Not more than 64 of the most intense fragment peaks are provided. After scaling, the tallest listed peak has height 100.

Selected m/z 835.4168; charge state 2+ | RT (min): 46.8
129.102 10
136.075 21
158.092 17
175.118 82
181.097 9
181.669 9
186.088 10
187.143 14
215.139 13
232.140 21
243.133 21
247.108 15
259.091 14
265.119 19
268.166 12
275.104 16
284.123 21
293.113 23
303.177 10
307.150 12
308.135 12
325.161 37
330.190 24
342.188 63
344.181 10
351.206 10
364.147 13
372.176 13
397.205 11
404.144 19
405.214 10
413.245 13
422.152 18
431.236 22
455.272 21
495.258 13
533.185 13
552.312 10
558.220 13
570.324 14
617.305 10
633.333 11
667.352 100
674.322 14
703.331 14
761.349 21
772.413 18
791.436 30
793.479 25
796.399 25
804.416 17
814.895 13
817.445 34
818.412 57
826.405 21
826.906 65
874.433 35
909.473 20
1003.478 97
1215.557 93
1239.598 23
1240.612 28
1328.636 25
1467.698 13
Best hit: ANRLPDELSGGEQQR (confidence 0.99)
Elemental formula: C67H112N24O26; Theoretical neutral mass: 1668.8180 Da; Explained intensity: 58%; Bond coverage: 11 of 14; Measured neutral mass: 1668.819 Da; Order taken from the database: A1-N2, P5-D6, G11-E12
Interpreted peaks:
- a2, 158.092
- y1, 175.118
- b2, 186.088
- internal EL-28, 215.139
- internal EL, 243.133
- y2, 303.177
- b3-17, 325.161
- b3, 342.188
- y7-18(2+), 372.176
- y3, 431.236
- b4, 455.272
- y5, 617.305
- b6, 667.352
- y6, 674.322
- y7, 761.349
- b7, 796.399
- parent-18(2+), 826.405
- parent-17(2+), 826.906
- y8, 874.433
- b8, 909.473
- y9, 1003.478
- y11, 1215.557
- b12, 1239.598
- b12 M+1, 1240.612
- y12, 1328.636

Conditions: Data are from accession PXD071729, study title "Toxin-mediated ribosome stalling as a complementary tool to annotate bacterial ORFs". This sample is of Mycobacterium tuberculosis H37Rv origin. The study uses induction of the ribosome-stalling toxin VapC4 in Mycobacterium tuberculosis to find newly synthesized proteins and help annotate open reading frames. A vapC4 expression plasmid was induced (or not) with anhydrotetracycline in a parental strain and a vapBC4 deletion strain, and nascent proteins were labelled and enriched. The sample was digested using trypsin. Note that the instrument was Orbitrap Eclipse.